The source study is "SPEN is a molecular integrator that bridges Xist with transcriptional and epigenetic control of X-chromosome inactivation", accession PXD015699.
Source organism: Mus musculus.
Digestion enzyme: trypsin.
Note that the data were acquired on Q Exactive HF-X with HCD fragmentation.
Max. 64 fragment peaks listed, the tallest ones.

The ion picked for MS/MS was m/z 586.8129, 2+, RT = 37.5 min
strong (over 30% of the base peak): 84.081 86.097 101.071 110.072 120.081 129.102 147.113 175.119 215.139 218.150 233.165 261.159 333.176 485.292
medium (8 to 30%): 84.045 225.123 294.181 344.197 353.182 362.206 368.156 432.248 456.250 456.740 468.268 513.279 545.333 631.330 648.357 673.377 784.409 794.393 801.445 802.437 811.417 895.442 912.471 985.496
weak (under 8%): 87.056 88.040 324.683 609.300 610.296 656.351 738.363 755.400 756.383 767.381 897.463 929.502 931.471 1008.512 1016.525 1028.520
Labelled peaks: 120.081 = Imm-F, 86.097 = Imm-L/I, 175.119 = y(1), 233.165 = a(2), 215.139 = int(LT), 261.159 = b(2), 485.292 = y(4), 456.740 = y(7)++, 912.471 = y(7), 468.268 = y(4)-NH3, 895.442 = y(7)-NH3, 362.206 = b(3), 344.197 = b(3)-H2O, 513.279 = y(8)++, 648.357 = y(5), 794.393 = y(6)-NH3, 631.330 = y(5)-NH3, 811.417 = y(6), 767.381 = b(6)-H2O, 324.683 = y(5)++, 1008.512 = y(8)-NH3
Candidates:
1) FLTYYPGRR, 99%
Modifications: none
Formula: C56H81N15O13
Monoisotopic mass: 1171.6138 Da
Precursor error: -2.2 ppm
Bond coverage: 6 of 8
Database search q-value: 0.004
Species: Mus musculus